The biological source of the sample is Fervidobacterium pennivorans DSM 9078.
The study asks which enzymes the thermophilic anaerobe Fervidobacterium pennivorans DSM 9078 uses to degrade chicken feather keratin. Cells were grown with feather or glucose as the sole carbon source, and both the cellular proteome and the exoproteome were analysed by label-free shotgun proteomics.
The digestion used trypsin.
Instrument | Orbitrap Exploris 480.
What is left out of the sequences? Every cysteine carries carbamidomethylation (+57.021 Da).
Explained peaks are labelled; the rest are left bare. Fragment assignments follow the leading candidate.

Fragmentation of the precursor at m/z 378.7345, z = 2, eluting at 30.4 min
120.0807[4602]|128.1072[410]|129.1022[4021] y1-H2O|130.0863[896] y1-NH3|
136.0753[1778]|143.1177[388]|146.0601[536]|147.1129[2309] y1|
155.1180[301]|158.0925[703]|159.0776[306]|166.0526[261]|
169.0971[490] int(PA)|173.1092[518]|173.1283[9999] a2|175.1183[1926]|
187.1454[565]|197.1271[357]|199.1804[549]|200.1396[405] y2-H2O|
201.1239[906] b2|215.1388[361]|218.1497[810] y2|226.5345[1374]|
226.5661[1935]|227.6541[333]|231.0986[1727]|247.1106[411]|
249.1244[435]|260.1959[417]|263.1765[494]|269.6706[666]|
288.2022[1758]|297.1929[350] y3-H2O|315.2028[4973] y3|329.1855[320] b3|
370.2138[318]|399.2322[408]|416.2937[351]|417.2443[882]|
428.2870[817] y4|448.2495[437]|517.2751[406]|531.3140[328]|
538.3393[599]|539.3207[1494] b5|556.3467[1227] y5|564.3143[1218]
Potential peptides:
  SIQLPAK	0.98
Monoisotopic mass: 755.4541 Da; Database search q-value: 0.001; Protein match: Asp23/Gls24 family envelope stress response protein (Ferpe_0903, H9UBX1); Position in protein: 58-64; Taxon: Fervidobacterium pennivorans; Neutral mass: 755.454 Da; Termini: one end was not made by the enzyme; Stretches of unproven order: S1-I2